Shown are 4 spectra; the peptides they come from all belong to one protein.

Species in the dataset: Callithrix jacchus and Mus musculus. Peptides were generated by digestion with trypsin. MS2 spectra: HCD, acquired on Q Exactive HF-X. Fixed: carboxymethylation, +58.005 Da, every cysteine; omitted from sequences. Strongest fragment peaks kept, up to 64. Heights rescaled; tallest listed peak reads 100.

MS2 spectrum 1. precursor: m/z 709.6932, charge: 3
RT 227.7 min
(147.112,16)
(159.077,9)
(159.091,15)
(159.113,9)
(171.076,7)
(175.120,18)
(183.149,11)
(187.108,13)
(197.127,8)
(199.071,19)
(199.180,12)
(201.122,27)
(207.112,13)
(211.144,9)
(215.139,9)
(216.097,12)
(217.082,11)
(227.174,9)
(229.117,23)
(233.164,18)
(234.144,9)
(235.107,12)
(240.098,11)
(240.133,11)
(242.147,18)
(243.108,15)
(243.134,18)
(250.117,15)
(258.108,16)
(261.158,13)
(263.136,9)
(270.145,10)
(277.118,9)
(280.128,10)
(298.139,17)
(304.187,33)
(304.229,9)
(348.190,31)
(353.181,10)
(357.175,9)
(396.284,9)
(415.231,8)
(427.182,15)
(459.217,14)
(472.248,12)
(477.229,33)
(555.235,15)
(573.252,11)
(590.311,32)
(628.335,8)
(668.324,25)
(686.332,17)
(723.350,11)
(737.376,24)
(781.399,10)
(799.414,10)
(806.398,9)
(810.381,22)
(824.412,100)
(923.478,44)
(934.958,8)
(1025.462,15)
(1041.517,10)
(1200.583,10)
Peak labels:
y1 147.112
y2 234.144
y3 348.190
y4 477.229
y5 590.311
y6 737.376
y7 824.412
y8 923.478
y10 1200.583
b2 217.082
b5 573.252
b6 686.332
b7 799.414
b9 1041.517
y4-18 459.217
y7-18 806.398
b2-18 199.071
b3-18 298.139
b4-18 427.182
b5-18 555.235
b6-18 668.324
b7-18 781.399
int SV-28 159.113
int SV 187.108
int LL-28 199.180
int VE-28 201.122
int SF-28 207.112
int IE-28 215.139
int LL 227.174
int VE 229.117
int FI-28 233.164
int SF 235.107
int EQ-18 240.098
int QL 242.147
int QN 243.108
int IE 243.134
int EQ 258.108
int FI 261.158
int YV 263.136
int VEQ 357.175
Peptide: ESVEQLLQNYVSFIENSK
Match probability: 0.99
Not ruled out: none close

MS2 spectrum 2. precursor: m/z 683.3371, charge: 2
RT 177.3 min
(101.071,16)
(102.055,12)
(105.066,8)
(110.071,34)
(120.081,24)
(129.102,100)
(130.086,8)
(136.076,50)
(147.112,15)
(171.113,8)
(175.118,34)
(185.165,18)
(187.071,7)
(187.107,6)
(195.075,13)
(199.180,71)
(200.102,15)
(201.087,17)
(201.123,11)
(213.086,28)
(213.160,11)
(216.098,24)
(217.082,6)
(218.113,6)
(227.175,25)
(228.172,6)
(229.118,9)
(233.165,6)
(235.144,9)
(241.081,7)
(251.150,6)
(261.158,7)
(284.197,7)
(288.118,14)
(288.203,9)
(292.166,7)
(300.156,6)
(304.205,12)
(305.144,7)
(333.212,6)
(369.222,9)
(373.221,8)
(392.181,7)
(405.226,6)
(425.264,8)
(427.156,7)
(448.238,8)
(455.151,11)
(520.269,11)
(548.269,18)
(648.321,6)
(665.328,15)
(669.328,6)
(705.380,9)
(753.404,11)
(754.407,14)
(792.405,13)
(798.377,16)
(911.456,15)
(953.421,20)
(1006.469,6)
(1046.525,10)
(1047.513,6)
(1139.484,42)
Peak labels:
y1 147.112
y3 333.212
y4 448.238
y7 705.380
y8 792.405
y9 953.421
y11 1139.484
b2 227.175
b3 284.197
y1-18 129.102
y1-17 130.086
y2-18 228.172
a2 199.180
int LGE 300.156
imm E 102.055
Peptide: LLGECSGSIDSVK
Match probability: 0.90
Not ruled out: none close

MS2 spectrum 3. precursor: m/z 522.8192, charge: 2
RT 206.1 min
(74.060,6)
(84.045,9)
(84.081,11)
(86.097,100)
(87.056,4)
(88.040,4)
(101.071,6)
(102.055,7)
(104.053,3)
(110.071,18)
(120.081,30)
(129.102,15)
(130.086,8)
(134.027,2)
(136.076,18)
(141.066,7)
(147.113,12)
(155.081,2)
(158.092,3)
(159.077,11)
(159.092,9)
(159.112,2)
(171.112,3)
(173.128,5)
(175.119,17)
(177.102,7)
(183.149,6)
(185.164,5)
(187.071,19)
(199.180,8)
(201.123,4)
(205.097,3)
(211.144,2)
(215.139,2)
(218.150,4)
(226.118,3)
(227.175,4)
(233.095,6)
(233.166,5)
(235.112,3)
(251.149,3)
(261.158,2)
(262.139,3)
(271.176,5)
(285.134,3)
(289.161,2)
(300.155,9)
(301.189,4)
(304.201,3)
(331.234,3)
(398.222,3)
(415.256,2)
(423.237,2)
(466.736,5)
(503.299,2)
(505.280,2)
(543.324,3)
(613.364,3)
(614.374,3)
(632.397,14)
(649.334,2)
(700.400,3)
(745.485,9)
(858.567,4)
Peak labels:
y1 147.113
y2 218.150
y3 331.234
y6 632.397
y7 745.485
y8 858.567
b2 187.071
b3 300.155
y1-18 129.102
y1-17 130.086
y2-17 201.123
a2 159.077
int LL-28 199.180
int TL 215.139
int LL 227.175
int LLST 415.256
imm T 74.060
imm E-18 84.045
imm K-17 84.081
imm L/I 86.097
imm E 102.055
Peptide: GELLSTLLAK
Match probability: 0.99
Not ruled out: none close

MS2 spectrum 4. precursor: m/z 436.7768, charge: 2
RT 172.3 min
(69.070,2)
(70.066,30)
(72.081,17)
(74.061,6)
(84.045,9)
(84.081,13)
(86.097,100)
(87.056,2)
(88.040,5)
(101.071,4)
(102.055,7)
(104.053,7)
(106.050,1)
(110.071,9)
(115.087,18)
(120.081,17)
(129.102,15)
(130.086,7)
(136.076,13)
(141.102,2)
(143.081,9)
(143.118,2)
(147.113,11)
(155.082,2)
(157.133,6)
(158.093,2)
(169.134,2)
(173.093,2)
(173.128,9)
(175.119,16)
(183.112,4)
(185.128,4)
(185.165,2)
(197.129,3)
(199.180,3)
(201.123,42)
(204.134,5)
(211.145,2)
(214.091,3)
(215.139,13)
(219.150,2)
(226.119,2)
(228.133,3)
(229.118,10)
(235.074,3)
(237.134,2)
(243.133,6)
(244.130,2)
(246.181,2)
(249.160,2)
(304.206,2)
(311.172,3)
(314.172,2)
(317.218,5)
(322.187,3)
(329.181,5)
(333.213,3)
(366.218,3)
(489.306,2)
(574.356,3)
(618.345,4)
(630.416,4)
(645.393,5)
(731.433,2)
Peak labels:
y1 147.113
y2 246.181
y3 333.213
y6 630.416
b2 243.133
b3 314.172
y1-18 129.102
y1-17 130.086
a2 215.139
imm V 72.081
imm E-18 84.045
imm K-17 84.081
imm L/I 86.097
imm E 102.055
Peptide: LEALLSVK
Match probability: 0.95
Not ruled out: none close

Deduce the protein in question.
Nesprin-1 (SYNE1, U3E960, Callithrix jacchus).